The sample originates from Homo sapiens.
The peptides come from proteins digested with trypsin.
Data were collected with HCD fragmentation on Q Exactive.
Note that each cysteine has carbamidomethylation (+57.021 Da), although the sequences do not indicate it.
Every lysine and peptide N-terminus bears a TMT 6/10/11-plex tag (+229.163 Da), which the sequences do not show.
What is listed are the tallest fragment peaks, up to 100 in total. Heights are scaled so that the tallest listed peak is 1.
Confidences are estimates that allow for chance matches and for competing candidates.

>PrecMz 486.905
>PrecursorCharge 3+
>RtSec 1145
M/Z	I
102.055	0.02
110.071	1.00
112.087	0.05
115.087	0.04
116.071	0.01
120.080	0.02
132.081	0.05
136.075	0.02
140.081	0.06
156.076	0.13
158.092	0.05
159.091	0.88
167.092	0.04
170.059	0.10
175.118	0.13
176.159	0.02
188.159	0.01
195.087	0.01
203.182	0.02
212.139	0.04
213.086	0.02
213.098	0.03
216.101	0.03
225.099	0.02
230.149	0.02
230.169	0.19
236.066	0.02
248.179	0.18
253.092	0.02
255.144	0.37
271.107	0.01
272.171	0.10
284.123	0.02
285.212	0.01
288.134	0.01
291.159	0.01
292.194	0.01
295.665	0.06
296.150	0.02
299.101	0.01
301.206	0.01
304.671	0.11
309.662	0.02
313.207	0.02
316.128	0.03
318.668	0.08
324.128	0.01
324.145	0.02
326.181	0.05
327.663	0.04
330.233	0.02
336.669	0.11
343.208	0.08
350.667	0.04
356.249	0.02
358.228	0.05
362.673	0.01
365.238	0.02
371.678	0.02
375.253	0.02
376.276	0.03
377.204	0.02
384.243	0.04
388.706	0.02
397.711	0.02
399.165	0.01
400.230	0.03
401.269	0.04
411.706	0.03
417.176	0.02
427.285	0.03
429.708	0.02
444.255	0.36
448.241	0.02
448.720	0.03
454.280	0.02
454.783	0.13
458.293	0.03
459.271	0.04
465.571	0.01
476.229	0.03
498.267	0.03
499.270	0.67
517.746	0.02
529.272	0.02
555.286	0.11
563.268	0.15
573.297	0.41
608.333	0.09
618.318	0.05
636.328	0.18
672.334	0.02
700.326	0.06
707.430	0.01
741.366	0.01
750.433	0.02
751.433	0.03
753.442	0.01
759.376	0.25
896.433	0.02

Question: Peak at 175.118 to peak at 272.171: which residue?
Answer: Between the peaks lies a gap of 97.053, matching proline (P), for which the residue mass is 97.053.

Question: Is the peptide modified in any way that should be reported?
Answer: Yes, the peptide bears oxidation on M1.

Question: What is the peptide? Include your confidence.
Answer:
1. M[Oxidation]ADHWETAPR 0.99

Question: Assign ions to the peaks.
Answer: y1 at 175.118, y2 at 272.171, y3 at 343.208, y4 at 444.255, y5 at 573.297, y6 at 759.376, y7 at 896.433, y7²⁺ at 448.720, b1 at 377.204, b2 at 448.241, b3 at 563.268, b4 at 700.326, b4²⁺ at 350.667, y1-NH3 at 158.092, y2-NH3 at 255.144, y3-NH3 at 326.181, y5-H2O at 555.286, y6-H2O at 741.366, y6-NH3²⁺ at 371.678, b2-CH4SO at 384.243, b3-CH4SO at 499.270, b4-CH4SO at 636.328, a4 at 672.334, prec-CH4SO³⁺ at 465.571, internal DH-CO at 225.099, internal DH at 253.092, internal WE-CO at 288.134, internal HW-CO at 296.150, internal WE at 316.128, internal ADH at 324.128, internal HW at 324.145, internal WET-H2O at 399.165, internal WET at 417.176, Imm-E at 102.055, Imm-H at 110.071, Imm-R-NH3 at 112.087, Imm-W at 159.091, tag ion at 230.169